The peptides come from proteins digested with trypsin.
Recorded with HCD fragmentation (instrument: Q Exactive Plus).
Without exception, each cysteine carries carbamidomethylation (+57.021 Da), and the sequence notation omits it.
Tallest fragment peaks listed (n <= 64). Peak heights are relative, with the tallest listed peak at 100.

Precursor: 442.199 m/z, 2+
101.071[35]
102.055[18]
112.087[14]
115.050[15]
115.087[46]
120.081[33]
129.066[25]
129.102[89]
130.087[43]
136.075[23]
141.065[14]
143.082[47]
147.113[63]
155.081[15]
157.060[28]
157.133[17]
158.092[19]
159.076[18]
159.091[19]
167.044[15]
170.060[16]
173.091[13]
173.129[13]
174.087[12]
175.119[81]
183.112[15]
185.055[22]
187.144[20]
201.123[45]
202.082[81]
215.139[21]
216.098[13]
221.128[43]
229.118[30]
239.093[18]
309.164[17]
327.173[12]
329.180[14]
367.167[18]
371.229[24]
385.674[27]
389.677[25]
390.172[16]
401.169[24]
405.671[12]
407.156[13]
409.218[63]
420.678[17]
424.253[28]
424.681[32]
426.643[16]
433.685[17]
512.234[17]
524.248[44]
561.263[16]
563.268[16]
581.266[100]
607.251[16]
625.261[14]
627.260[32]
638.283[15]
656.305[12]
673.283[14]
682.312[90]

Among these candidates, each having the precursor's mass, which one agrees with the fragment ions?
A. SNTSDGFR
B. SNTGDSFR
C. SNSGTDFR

B
b and y ions that find a matching peak: 4 for A, 6 for B and 3 for C.

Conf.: 0.99
Explained peaks:
112.087  imm. R-NH3
120.081  imm. F
158.092  y1-NH3
174.087  a2
175.119  y1
185.055  b2-NH3
202.082  b2
389.677  y7-H2O 2+
390.172  y7-NH3 2+
407.156  internal-GDSF
409.218  y3
433.685  prec-NH3 2+
524.248  y4
581.266  y5
682.312  y6